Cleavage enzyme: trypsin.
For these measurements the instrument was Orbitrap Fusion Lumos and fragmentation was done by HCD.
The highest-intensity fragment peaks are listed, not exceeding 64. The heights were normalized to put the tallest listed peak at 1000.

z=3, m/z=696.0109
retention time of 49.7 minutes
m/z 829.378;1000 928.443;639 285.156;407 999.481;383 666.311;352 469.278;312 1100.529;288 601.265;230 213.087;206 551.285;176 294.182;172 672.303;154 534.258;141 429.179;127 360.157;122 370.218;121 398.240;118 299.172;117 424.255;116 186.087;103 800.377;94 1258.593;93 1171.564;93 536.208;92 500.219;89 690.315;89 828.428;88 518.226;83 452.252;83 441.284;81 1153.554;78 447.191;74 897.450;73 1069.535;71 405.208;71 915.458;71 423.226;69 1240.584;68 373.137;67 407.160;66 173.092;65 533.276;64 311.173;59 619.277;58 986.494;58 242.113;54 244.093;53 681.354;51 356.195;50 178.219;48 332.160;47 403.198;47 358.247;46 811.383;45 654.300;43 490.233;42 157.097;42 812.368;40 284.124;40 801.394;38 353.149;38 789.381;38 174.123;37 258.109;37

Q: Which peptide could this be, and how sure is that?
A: VGQLAPDFSATAVYDQEFK
Conf.: almost certain, 99%
Lower-ranked matches: -

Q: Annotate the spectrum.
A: 829.378 [y(6)] | 928.443 [y(7)] | 285.156 [b(3)] | 999.481 [y(8)] | 666.311 [y(5)] | 469.278 [b(5)] | 1100.529 [y(9)] | 213.087 [internal PD] | 551.285 [y(4)] | 294.182 [y(2)] | 534.258 [y(4)-NH3] | 360.157 [internal PDF] | 398.240 [b(4)] | 299.172 [internal GQL] | 186.087 [internal GQ] | 800.377 [y(14)-H2O^2] | 1258.593 [y(11)] | 1171.564 [y(10)] | 828.428 [b(8)] | 518.226 [internal PDFSA] | 452.252 [b(5)-NH3] | 441.284 [a(5)] | 1153.554 [y(10)-H2O] | 447.191 [internal PDFS] | 897.450 [b(9)-H2O] | 1069.535 [b(11)-H2O] | 915.458 [b(9)] | 423.226 [y(3)] | 1240.584 [y(11)-H2O] | 373.137 [internal DQE] | 407.160 [internal YDQ] | 173.092 [internal AT] | 533.276 [y(4)-H2O] | 619.277 [internal PDFSAT] | 986.494 [b(10)] | 244.093 [internal DQ] | 681.354 [b(7)] | 157.097 [b(2)] | 284.124 [internal APD] | 258.109 [internal QE]

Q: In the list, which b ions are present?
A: b2, b3, b4, b5, b7, b8, b9 and b10.

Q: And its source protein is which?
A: Putative peroxiredoxin ycf42 (ycf42, Q1XDL4, Pyropia yezoensis), residues 10 to 28; number of other genes with the same peptide: 1.

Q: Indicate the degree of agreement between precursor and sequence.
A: Calc. m/z 696.0091, error +2.6 ppm.